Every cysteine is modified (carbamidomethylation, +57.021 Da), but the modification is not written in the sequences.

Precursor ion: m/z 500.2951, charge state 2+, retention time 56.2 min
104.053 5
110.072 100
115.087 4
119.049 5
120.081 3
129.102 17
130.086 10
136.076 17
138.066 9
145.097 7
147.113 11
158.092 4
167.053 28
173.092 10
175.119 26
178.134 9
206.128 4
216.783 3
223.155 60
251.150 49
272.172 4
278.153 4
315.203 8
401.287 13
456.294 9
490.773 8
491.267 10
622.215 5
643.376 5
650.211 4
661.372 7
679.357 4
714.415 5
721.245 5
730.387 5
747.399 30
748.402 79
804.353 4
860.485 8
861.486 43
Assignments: y(1) +K (147.113), y(3) +PA (315.203), y(7) (643.376), y(8) +A (714.415), b(2) +TA (173.092), y(1)-H2O (129.102), y(1)-NH3 (130.086), a(2) (145.097)
Plausible peptides:
1. TALASVAAPAK	strong
Theoretical neutral mass: 998.5760 Da; Cleavages seen: 5 of 10; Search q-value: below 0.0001; Organism: Homo sapiens; Measured neutral mass: 998.576 Da; Order taken from the database: T1-A2, S5-A8, P9-A10

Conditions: Taxon: Homo sapiens. Conditions of this sample: material: brain tissue; clinical group: idiopathic Parkinson's disease. Digestion was done with trypsin. Spectra from Q Exactive HF, fragmentation method HCD.